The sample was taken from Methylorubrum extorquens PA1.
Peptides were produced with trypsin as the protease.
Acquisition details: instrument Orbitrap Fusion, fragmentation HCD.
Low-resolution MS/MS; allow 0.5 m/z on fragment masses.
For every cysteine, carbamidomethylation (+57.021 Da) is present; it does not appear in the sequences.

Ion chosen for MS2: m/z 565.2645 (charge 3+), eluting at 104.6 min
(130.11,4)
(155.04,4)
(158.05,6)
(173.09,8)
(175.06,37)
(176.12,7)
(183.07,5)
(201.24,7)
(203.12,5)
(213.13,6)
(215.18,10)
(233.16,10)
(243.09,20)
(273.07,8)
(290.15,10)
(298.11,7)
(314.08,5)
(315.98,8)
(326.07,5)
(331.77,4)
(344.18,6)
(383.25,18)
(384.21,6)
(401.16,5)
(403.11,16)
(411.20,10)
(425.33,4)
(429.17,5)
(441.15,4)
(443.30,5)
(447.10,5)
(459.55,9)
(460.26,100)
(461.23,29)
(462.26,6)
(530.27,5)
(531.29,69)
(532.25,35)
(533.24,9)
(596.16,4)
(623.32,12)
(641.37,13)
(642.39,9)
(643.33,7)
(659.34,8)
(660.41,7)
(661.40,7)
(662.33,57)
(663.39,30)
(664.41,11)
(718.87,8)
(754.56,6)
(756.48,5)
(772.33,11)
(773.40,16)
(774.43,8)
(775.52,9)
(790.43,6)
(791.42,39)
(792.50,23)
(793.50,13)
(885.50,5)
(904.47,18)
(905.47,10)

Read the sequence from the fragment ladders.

A neutral mass of 1692.772 Da follows from the precursor at m/z 565.2645 with charge 3+.

Here is the y series, read from the C-terminus and starting from water plus a proton (19.018):
y1 175.06: +156.04 = R
y2 290.15: +115.09 = D
y3 403.11: +112.96 = L/I
y4 460.26: +57.15 = G
y5 531.29: +71.03 = A
y6 662.33: +131.04 = M
y7 791.42: +129.09 = E
y8 904.47: +113.05 = L/I
The gap from the last y ion to the whole peptide (MH+) is 789.31, which corresponds to a stretch of undetermined residues

Reading the b ions from the N-terminus, with a proton (1.007) as the start:
b2 201.24: +200.23 = a gap consistent with A + E, or L/I + S, or T + V
b3 315.98: +114.74 = D
b4 429.17: +113.19 = L/I
b6 659.34: +230.17 = a gap consistent with D + D, or E + T, or M + V
b7 790.43: +131.09 = M

Combined: {200.23}DL{230.17}MLEMAGLDR. These steps give only the mass of each gap. Each L may be isoleucine.

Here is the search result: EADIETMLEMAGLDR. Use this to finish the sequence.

Gap 200.23 -> EA (200.080)
Gap 230.17 -> ET (230.090)
Calculated mass 1692.770 Da; observed 1692.772 Da.

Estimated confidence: 99%
Fragment matches:
175.06 → y(1)
290.15 → y(2)
403.11 → y(3)
460.26 → y(4)
531.29 → y(5)
662.33 → y(6)
331.77 → y(6) 2+
791.42 → y(7)
904.47 → y(8)
201.24 → b(2)
315.98 → b(3)
429.17 → b(4)
215.18 → b(4) 2+
659.34 → b(6)
790.43 → b(7)
158.05 → y(1)-NH3
273.07 → y(2)-NH3
773.40 → y(7)-H2O
183.07 → b(2)-H2O
298.11 → b(3)-H2O
411.20 → b(4)-H2O
641.37 → b(6)-H2O
772.33 → b(7)-H2O
173.09 → a(2)
401.16 → a(4)
530.27 → a(5)
461.23 → y(4) isotope
663.39 → y(6) isotope
774.43 → y(7)-H2O isotope
792.50 → y(7) isotope
905.47 → y(8) isotope